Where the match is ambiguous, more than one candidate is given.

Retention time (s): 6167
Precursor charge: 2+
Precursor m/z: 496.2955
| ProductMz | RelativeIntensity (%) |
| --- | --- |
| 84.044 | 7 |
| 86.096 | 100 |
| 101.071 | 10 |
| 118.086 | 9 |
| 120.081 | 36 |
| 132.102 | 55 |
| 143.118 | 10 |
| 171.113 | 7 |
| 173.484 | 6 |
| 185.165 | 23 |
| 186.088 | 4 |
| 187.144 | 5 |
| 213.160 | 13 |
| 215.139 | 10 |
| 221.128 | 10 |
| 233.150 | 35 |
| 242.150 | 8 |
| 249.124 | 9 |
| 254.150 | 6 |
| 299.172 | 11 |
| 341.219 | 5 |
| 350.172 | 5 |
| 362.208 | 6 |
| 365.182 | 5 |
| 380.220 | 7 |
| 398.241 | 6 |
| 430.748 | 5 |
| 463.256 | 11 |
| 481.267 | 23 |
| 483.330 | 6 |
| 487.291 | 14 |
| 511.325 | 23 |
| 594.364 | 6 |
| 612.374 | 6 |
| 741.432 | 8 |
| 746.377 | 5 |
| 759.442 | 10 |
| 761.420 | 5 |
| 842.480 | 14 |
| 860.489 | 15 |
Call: VLQGLTFTL (confidence 99%)
Mods: none
Intensity explained: 93%
Backbone bonds with an ion: 7 of 8
Protein match: Antigen peptide transporter 1 (TAP1, Q03518)
Residues: 520-528
Protein's organism: Homo sapiens
Measured neutral mass: 990.576 Da
Order taken from the database: V1-L2
Peak identities:
86.10  imm(L/I)
132.10  y1
120.08  imm(F)
233.15  y2
481.27  y4
511.33  b5
185.17  a2
860.49  b8
487.29  prec-H2O^2
842.48  b8-H2O
213.16  b2
463.26  y4-H2O
299.17  internal LQG
143.12  internal GL-CO
101.07  imm(Q)
759.44  b7
215.14  y2-H2O
221.13  internal TF-CO
249.12  internal TF
242.15  internal LQ
741.43  b7-H2O
171.11  internal GL
84.04  imm(Q-NH3)
380.22  y3
612.37  b6
362.21  y3-H2O
594.36  b6-H2O
483.33  a5
398.24  b4
341.22  b3
761.42  y7-H2O
350.17  internal TFT
186.09  internal QG

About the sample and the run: Sample: Homo sapiens. Conditions of this sample: run type: fraction series; strain: SK-N-MC expressing HLA-A*02:01; material: cells; health: Ewing sarcoma; treatment: interferon gamma; dose: 100 IU/mL; time: 24 h; extract: HLA class I peptides (bb7.2 immunoprecipitation); fraction: 5. Which protease was used? None; the peptides were measured undigested. The peptide ions were fragmented by HCD; the mass spectrometer was Orbitrap Fusion.